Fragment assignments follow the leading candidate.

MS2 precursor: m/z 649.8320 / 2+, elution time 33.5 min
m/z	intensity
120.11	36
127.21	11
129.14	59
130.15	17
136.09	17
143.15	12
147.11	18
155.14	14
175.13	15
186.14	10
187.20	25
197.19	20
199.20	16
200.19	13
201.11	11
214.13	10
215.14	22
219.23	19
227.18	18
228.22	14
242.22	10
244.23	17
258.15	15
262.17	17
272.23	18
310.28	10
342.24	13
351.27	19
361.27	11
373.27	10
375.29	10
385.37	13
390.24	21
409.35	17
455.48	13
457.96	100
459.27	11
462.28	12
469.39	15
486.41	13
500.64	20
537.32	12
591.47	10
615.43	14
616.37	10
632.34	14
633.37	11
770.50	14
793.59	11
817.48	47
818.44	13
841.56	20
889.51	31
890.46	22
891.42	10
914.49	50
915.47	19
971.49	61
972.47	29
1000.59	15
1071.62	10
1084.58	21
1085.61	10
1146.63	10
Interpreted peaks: 175.13 y1, 262.17 y2, 462.28 y4, 817.48 y7, 409.35 y7(2+), 914.49 y8, 457.96 y8(2+), 971.49 y9, 486.41 y9(2+), 1084.58 y10, 215.14 b2, 385.37 b4, 244.23 y2-18, 373.27 y3-18, 197.19 b2-18, 310.28 b3-18, 187.20 a2, 818.44 y7 iso1, 915.47 y8 iso1, 972.47 y9 iso1, 1085.61 y10 iso1
Top hit: LTLGPPEEAESR, probability 99%
Modified residues: none | Formula: C55H91N15O21 | Matched intensity: 44% | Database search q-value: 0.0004 | Order taken from the database: L1-T2, P6-E8, A9-E10

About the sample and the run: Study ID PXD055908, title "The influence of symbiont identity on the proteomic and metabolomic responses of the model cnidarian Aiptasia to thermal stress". organism=Exaiptasia diaphana. Sample conditions: material: host tissue fraction (symbionts removed). Digestion: trypsin. Fragmentation was carried out by HCD, with Orbitrap Fusion Lumos as the instrument. Fragment m/z values are accurate only to about 0.5.